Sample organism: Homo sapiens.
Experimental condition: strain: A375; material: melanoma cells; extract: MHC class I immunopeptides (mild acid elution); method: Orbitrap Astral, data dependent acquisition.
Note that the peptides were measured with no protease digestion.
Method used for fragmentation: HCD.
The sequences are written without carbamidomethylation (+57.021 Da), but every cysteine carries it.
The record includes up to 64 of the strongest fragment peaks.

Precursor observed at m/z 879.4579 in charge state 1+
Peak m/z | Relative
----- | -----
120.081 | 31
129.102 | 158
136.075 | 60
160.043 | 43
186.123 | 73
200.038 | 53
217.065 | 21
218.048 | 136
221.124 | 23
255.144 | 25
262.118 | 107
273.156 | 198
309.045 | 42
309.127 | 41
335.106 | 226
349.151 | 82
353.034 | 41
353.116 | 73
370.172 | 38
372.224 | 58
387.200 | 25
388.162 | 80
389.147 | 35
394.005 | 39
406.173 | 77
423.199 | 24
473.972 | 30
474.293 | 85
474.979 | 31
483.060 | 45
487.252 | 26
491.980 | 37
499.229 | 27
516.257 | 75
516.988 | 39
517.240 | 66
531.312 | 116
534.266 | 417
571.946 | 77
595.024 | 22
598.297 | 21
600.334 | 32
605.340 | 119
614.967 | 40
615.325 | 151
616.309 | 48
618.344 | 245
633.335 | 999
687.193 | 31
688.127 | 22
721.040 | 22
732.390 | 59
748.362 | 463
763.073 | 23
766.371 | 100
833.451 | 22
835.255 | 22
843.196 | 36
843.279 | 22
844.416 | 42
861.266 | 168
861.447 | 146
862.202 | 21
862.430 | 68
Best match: FNSGKVDI [0.99]
Modified residues: none | Intensity explained: 67% | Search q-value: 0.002 | Organism: Homo sapiens | Measured neutral mass: 878.451 Da
Marked peaks: [(120.08, "imm F"), (186.12, "GK internal"), (255.14, "SGK-H2O internal"), (262.12, "b2"), (273.16, "SGK internal"), (349.15, "b3"), (372.22, "SGKV internal"), (387.20, "NSGK internal"), (388.16, "b4-H2O"), (389.15, "b4-NH3"), (406.17, "b4"), (474.29, "y4"), (516.26, "b5-H2O"), (517.24, "b5-NH3"), (531.31, "y5"), (534.27, "b5"), (600.33, "y6-H2O"), (605.34, "a6"), (615.33, "b6-H2O"), (616.31, "b6-NH3"), (618.34, "y6"), (633.34, "b6"), (732.39, "y7"), (748.36, "b7"), (861.45, "precursor-H2O"), (862.43, "precursor-NH3")]